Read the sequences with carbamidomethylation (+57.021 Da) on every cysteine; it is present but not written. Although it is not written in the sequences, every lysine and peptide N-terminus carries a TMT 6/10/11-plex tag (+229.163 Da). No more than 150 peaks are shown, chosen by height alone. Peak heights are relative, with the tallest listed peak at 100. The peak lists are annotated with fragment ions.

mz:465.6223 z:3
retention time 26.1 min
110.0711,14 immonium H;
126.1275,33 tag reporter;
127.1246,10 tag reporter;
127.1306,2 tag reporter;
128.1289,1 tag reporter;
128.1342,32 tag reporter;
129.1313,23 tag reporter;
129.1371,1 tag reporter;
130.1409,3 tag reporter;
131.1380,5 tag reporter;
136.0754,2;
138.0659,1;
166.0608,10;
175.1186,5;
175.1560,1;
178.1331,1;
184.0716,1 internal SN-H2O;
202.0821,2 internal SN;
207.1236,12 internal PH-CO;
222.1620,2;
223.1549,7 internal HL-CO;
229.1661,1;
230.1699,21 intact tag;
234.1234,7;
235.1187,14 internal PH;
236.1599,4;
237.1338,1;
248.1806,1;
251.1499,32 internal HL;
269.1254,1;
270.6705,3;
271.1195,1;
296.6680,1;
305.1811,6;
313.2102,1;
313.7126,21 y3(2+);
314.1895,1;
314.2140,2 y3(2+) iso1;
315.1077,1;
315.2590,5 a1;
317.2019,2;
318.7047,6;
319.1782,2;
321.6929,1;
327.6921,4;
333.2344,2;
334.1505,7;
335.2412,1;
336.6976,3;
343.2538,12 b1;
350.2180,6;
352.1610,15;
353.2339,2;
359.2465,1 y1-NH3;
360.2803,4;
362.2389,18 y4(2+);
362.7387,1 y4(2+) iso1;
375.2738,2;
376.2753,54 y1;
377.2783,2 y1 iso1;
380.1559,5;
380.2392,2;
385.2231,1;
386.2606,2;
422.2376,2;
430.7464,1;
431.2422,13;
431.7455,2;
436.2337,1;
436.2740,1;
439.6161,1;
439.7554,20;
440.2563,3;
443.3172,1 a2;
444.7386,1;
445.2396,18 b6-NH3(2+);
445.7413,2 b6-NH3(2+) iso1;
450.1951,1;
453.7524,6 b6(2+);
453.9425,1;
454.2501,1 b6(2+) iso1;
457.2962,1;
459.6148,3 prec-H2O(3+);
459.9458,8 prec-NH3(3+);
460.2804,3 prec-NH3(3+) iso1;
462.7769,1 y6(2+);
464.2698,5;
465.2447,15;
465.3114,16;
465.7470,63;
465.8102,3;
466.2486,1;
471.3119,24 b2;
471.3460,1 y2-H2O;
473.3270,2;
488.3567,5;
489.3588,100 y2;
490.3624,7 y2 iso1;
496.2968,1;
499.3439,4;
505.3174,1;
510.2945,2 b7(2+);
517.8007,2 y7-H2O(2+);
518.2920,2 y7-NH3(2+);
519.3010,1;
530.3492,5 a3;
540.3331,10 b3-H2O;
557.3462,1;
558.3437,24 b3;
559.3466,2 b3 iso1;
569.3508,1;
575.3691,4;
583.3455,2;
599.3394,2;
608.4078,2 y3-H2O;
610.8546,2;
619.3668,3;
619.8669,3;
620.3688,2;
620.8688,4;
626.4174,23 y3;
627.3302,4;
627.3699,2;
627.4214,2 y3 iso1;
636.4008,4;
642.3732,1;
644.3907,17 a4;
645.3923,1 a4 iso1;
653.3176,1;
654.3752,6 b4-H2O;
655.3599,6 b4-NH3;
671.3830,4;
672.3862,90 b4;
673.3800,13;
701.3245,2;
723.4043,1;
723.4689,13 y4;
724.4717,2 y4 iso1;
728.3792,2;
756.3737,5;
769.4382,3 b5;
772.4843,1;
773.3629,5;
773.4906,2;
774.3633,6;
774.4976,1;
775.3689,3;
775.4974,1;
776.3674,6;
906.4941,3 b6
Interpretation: LQSNPHLK, confident, 99%
Monoisotopic mass: 1393.8447 Da; Share of listed intensity explained: 66%; Backbone bonds with an ion: 7 of 7; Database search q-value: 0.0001

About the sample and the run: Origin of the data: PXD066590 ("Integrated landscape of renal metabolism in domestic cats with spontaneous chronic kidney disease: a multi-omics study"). The origin of the sample is Felis catus. Recorded for this sample: material: kidney medulla. The proteins were cleaved with trypsin. The instrument used was Orbitrap Fusion Lumos.